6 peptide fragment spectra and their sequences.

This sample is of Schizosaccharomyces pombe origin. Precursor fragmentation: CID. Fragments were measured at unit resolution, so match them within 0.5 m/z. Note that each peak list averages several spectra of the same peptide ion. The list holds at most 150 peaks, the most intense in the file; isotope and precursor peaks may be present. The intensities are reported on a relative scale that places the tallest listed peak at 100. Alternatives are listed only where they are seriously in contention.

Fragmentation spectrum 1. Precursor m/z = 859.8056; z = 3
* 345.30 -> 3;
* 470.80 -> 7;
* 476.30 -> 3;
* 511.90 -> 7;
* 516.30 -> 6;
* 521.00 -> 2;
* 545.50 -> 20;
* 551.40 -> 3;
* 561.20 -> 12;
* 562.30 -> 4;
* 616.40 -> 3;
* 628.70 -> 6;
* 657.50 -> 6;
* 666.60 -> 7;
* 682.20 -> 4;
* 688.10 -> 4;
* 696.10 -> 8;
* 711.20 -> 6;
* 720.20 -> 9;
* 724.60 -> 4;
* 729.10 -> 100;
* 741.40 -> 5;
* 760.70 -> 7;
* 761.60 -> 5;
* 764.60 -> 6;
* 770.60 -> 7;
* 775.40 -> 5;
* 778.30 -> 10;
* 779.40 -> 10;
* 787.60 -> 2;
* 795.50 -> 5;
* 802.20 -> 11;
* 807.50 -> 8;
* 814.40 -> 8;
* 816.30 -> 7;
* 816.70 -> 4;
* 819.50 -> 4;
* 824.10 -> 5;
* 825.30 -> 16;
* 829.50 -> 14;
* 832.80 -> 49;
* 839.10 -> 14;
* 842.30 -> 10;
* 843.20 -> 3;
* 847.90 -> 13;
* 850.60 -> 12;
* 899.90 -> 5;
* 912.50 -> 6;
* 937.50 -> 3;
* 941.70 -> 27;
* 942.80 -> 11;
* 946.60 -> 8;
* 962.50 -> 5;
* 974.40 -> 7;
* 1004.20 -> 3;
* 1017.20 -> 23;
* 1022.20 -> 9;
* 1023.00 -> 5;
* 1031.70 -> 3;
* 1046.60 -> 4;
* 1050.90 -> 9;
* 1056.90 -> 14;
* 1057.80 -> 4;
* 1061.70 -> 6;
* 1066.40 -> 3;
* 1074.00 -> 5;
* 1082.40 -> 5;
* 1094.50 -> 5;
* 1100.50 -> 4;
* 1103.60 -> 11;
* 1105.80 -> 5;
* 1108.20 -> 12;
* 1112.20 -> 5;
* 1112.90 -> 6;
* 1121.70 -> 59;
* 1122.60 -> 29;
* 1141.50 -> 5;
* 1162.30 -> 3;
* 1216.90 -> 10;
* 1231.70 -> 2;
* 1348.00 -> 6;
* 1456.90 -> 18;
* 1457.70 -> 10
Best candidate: PLLDQVIATAVPESSDPEAVSIVVK, 0.90
Modifications: none
Cleavages seen: 8 of 24
Peak assignments:
* 729.10 = y14++
* 1121.70 = b11
* 1122.60 = b11 iso1
* 941.70 = y9
* 1017.20 = b20++
* 545.50 = y5
* 1456.90 = y14
* 1056.90 = y10
* 850.60 = b8
* 1108.20 = b22-H2O++
* 942.80 = y9 iso1
* 720.20 = y14-H2O++
* 666.60 = b6
* 1348.00 = b13
* 1057.80 = y10 iso1
* 345.30 = y3

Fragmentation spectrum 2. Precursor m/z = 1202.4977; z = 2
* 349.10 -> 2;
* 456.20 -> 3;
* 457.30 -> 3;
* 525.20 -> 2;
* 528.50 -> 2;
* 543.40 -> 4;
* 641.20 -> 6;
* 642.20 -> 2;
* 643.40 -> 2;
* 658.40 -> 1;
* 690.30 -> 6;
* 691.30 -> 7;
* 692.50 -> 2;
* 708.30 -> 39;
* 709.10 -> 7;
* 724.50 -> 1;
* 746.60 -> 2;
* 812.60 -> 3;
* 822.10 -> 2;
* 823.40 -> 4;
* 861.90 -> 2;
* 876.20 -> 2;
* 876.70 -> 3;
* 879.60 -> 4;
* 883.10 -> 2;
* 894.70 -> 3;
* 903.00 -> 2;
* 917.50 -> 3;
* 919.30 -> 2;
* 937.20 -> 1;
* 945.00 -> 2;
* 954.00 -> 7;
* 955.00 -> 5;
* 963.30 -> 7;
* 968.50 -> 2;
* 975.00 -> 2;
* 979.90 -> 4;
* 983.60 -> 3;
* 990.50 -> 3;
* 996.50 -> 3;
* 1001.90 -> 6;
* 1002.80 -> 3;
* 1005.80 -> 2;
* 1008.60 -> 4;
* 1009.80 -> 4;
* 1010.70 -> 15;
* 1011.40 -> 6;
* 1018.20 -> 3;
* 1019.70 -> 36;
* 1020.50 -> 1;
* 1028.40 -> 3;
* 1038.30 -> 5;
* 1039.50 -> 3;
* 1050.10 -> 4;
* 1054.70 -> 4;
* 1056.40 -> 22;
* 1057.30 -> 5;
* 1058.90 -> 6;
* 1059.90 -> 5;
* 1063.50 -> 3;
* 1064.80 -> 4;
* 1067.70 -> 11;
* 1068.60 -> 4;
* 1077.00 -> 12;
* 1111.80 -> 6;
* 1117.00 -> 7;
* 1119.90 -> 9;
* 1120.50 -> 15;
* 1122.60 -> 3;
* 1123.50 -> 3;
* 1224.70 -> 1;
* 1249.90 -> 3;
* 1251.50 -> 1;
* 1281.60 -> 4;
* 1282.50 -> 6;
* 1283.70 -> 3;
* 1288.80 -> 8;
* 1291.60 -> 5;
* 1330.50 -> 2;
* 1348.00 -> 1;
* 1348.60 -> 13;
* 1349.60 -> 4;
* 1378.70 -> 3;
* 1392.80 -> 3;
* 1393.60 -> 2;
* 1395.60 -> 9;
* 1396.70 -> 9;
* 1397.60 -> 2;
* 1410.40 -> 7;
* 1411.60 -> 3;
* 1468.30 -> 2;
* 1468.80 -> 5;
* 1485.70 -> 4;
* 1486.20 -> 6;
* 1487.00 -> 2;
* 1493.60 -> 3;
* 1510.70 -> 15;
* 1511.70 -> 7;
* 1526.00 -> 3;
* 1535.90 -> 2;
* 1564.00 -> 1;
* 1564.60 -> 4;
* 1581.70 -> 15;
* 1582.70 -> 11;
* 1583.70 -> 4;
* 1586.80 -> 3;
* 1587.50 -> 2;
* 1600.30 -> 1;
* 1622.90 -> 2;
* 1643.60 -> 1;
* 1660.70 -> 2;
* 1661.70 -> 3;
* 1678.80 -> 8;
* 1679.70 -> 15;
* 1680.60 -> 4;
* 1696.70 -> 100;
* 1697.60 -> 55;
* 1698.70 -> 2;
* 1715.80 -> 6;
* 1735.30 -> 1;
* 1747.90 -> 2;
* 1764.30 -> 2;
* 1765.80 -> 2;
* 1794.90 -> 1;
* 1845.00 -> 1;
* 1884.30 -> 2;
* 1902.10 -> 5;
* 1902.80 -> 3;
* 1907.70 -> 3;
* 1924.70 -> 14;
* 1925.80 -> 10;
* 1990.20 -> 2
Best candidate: NGDESGEETHPELDADPMINSF, 0.99
Modifications: none
Cleavages seen: 13 of 21
Peak assignments:
* 1696.70 = b16
* 1697.60 = b16 iso1
* 708.30 = y6
* 1019.70 = b19++
* 1056.40 = b10
* 1679.70 = b16-NH3
* 1581.70 = b15
* 1510.70 = b14
* 1924.70 = b18
* 1348.60 = y12
* 1582.70 = b15 iso1
* 1067.70 = b20-H2O++
* 1925.80 = b18 iso1
* 1395.60 = b13
* 1119.90 = b21++
* 1396.70 = b13 iso1
* 1117.00 = y20++
* 691.30 = y6-NH3
* 1511.70 = b14 iso1
* 1282.50 = b12
* 1715.80 = y15
* 690.30 = y6-H2O
* 1057.30 = b10 iso1
* 1038.30 = b10-H2O
* 1349.60 = y12 iso1
* 1680.60 = b16-NH3 iso1
* 1485.70 = y13
* 823.40 = y7
* 1564.60 = b15-NH3
* 1493.60 = b14-NH3
* 1586.80 = y14
* 1283.70 = b12 iso1
* 1907.70 = b18-NH3
* 1028.40 = a10
* 1122.60 = y10
* 919.30 = b9
* 349.10 = y3-H2O

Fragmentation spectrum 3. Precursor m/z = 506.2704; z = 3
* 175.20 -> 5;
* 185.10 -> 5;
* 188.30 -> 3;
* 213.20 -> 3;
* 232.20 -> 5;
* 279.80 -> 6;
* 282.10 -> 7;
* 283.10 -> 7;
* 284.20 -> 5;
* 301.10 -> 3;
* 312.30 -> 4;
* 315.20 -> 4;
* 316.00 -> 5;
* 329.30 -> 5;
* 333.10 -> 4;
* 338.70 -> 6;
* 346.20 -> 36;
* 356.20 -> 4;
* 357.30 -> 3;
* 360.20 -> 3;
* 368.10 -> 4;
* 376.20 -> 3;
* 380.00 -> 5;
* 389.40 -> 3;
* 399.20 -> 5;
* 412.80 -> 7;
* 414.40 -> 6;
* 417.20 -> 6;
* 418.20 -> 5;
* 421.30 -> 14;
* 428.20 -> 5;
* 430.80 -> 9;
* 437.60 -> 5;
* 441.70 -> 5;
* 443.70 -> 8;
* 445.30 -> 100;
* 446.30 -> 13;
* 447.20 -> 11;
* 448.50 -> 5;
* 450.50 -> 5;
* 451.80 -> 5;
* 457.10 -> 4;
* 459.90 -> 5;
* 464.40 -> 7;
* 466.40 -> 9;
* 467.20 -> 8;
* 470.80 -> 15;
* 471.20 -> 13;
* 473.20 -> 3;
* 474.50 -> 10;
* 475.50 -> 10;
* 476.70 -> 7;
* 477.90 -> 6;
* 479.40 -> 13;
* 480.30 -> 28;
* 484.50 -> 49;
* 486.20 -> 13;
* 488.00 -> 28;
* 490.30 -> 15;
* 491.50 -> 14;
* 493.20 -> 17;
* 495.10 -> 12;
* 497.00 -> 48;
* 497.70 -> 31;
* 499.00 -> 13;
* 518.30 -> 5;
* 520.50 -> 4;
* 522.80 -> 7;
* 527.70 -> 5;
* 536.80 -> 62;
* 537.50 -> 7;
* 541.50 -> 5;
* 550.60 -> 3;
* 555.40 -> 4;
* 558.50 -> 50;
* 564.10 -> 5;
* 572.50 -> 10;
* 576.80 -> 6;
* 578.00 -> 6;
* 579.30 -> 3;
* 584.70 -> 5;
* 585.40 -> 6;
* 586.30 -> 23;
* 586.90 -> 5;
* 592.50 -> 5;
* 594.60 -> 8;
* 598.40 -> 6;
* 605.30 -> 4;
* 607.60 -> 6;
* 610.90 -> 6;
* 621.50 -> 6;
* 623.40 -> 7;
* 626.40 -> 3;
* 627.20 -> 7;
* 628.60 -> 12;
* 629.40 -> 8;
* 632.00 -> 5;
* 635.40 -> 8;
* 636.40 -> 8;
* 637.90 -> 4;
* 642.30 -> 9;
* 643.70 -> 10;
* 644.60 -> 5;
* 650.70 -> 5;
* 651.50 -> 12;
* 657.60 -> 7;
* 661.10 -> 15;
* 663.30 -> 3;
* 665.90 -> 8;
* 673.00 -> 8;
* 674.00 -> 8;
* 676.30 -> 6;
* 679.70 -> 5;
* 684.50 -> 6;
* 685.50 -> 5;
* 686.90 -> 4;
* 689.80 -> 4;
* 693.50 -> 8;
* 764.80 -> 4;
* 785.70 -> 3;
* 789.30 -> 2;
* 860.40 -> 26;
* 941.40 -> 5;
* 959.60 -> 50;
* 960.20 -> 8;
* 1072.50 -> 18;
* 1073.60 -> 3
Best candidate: LGIDSSASEVIVNGR, 0.99
Modifications: none
Cleavages seen: 9 of 14
Peak assignments:
* 445.30 = y4
* 536.80 = b11++
* 959.60 = b10
* 558.50 = y5
* 346.20 = y3
* 480.30 = b10++
* 860.40 = b9
* 586.30 = b12++
* 1072.50 = b11
* 446.30 = y4 iso1
* 471.20 = b10-H2O++
* 486.20 = b5
* 643.70 = b13++
* 430.80 = b9++
* 674.00 = y13++
* 175.20 = y1
* 399.20 = b4
* 232.20 = y2
* 1073.60 = b11 iso1

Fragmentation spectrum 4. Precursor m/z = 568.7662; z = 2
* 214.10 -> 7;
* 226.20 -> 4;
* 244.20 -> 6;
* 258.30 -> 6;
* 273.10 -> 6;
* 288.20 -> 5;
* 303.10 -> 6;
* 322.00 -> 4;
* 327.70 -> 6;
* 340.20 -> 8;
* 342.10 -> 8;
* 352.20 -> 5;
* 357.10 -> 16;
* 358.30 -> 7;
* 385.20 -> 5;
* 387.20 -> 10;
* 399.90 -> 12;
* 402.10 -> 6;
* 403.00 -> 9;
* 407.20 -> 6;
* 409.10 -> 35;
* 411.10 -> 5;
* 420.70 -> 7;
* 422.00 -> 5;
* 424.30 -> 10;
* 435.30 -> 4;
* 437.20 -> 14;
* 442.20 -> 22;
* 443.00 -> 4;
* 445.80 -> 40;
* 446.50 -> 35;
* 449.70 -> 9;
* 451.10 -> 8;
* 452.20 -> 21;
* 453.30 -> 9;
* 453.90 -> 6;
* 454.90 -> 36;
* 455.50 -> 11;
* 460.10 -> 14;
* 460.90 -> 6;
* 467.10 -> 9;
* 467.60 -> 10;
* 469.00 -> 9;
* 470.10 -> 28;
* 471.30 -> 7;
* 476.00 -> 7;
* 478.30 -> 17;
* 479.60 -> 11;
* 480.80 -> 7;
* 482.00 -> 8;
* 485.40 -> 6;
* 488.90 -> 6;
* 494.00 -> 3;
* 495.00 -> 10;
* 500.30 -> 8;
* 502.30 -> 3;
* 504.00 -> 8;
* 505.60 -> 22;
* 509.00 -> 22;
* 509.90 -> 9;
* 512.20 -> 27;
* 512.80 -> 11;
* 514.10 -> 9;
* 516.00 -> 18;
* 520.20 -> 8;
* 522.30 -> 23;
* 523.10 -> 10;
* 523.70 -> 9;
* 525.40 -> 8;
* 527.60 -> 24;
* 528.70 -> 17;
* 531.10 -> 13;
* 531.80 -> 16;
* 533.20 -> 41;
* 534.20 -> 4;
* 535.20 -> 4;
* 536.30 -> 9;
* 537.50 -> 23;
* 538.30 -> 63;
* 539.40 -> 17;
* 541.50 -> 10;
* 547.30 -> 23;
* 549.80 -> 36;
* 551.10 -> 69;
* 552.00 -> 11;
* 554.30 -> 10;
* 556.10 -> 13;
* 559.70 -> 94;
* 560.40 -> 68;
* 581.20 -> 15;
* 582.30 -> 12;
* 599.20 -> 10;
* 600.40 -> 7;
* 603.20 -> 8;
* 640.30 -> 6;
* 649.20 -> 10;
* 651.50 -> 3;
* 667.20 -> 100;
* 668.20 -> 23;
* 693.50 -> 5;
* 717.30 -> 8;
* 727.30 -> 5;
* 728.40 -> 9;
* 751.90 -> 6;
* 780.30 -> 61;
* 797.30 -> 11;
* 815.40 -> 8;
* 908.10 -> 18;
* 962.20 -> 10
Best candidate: LDQLEESM[+15.9949]R, 0.99
Modifications: oxidation on M8
Cleavages seen: 7 of 8
Peak assignments:
* 667.20 = y5
* 559.70 = precursor-H2O++
* 538.30 = y4
* 780.30 = y6
* 454.90 = y7++
* 409.10 = y3
* 470.10 = b4
* 668.20 = y5 iso1
* 452.20 = b4-H2O
* 539.40 = y4 iso1
* 357.10 = b3
* 581.20 = b5-H2O
* 797.30 = b7-H2O
* 599.20 = b5
* 962.20 = b8
* 728.40 = b6
* 815.40 = b7
* 340.20 = b3-NH3
* 520.20 = y4-H2O
* 471.30 = b4 iso1
* 322.00 = y2

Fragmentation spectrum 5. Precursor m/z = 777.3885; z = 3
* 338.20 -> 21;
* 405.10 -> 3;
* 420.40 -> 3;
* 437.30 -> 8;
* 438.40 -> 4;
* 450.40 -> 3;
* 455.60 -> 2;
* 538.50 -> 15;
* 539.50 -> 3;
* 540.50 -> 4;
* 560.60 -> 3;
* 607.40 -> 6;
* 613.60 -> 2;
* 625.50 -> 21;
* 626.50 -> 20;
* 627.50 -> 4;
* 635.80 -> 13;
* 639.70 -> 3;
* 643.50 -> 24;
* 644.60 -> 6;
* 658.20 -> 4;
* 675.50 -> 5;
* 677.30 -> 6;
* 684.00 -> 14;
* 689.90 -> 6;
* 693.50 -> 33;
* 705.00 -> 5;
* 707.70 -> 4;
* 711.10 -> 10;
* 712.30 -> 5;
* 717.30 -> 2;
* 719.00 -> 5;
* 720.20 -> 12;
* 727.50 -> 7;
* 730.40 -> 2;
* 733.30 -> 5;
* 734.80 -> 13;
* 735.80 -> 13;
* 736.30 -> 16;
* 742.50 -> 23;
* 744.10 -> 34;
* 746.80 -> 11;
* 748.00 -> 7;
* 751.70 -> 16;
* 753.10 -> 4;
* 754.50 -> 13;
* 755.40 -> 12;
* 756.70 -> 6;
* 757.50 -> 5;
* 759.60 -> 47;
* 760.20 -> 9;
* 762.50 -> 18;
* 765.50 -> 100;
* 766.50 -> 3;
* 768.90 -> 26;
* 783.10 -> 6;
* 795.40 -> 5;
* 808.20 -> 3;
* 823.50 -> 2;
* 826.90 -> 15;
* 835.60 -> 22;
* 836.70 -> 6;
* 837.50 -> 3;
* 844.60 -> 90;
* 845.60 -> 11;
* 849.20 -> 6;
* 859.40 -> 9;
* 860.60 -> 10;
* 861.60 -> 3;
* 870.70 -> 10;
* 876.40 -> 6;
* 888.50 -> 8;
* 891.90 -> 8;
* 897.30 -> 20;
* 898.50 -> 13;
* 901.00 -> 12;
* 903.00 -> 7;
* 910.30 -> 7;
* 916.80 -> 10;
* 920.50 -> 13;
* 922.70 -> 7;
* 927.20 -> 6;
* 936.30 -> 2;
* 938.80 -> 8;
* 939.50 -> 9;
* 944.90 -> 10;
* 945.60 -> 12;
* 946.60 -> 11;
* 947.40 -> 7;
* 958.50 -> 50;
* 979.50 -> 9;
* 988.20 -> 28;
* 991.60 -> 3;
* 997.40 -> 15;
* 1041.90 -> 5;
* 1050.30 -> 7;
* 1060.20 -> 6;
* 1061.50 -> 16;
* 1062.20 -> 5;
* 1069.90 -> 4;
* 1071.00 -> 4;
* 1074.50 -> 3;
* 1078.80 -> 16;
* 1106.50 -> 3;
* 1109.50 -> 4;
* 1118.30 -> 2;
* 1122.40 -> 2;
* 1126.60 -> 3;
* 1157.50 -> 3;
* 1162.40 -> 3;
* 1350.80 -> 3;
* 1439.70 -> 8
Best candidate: LVSTEISNTPNIDSSFSTVYR, 0.99
Modifications: none
Cleavages seen: 12 of 20
Peak assignments:
* 844.60 = b8 or y15++
* 744.10 = y13++
* 988.20 = b19-H2O++
* 643.50 = b6
* 338.20 = y2
* 625.50 = y5
* 897.30 = b17++
* 1078.80 = b20++
* 1061.50 = y9
* 538.50 = y4
* 997.40 = b19++
* 684.00 = b13-H2O++
* 754.50 = y6-H2O
* 945.60 = b9
* 901.00 = y16++
* 859.40 = y7
* 437.30 = y3
* 938.80 = b18-H2O++
* 644.60 = b6 iso1
* 607.40 = y5-H2O
* 539.50 = y4 iso1
* 730.40 = b7

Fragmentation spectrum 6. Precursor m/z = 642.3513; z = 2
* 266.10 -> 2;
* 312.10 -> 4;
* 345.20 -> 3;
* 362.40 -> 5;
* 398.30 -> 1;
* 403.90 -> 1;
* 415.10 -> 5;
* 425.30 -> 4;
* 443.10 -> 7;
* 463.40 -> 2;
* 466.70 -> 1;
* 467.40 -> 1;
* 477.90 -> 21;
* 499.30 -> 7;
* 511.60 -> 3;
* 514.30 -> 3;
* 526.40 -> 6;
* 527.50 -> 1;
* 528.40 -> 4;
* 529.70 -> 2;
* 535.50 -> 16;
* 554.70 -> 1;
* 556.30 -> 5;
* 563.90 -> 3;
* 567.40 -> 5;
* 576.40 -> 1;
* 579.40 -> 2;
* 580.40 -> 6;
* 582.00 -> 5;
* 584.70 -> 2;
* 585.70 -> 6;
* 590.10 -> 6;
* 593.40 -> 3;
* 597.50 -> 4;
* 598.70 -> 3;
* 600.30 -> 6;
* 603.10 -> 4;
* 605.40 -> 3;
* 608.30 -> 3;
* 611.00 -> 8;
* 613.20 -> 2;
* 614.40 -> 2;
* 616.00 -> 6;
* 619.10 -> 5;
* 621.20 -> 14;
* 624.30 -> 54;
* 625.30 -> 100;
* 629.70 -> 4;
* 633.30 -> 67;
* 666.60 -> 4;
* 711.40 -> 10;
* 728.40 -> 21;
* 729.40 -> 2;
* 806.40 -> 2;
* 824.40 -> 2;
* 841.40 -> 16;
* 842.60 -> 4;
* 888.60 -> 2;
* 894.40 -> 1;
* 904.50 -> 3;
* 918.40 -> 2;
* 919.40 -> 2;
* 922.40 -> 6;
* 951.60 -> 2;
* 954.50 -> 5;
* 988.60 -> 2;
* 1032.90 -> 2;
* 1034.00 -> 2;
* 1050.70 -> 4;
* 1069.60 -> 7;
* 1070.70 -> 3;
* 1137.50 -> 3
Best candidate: LTDLLQTHQSK, 0.99
Modifications: none
Cleavages seen: 8 of 10
Peak assignments:
* 633.30 = precursor-H2O++
* 477.90 = y8++
* 728.40 = y6
* 535.50 = y9++
* 841.40 = y7
* 711.40 = y6-NH3
* 1069.60 = y9
* 499.30 = y4
* 600.30 = y5
* 922.40 = b8
* 556.30 = b5
* 954.50 = y8
* 842.60 = y7 iso1
* 425.30 = b4-H2O
* 312.10 = b3-H2O
* 1070.70 = y9 iso1
* 1137.50 = b10
* 904.50 = b8-H2O
* 345.20 = y3-NH3
* 824.40 = y7-NH3
* 729.40 = y6 iso1